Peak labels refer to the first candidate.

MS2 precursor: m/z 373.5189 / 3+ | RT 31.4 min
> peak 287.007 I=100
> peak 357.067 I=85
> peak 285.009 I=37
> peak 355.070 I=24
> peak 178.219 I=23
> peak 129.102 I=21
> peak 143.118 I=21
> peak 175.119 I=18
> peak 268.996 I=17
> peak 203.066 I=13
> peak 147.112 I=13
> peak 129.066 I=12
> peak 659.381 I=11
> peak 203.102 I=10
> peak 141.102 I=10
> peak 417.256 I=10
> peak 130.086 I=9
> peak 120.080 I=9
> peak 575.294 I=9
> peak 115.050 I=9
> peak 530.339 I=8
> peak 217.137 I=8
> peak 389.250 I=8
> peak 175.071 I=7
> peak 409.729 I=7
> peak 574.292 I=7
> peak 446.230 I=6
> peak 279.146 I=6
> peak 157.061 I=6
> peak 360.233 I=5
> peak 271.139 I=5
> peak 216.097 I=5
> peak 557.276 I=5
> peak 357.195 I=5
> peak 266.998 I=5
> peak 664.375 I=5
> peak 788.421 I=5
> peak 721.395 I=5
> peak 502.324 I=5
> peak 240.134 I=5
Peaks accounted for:
175.119: y1
417.256: y2
530.339: y3
659.381: y4
788.421: y5
129.066: b2
216.097: b3
Rank 1: GASDEEIK[GG]R
Confidence: 0.90
Close rivals: -
Calculated monoisotopic mass: 1117.5364 Da
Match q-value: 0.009
Protein: DnaJ homolog subfamily B member 1 (DNAJB1, P25685)
Taxon: Homo sapiens
Observed mass: 1117.535 Da
Order taken from the database: G1-A2

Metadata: The biological material was derived from Homo sapiens. Recorded for this sample: strain: HEK293T; material: cells; genotype: mysterin RING finger mutant (H4014N) overexpression; extract: K-ε-GG ubiquitin remnant peptide enrichment. Protease: trypsin. Instrument and fragmentation method: Orbitrap Fusion Lumos, HCD.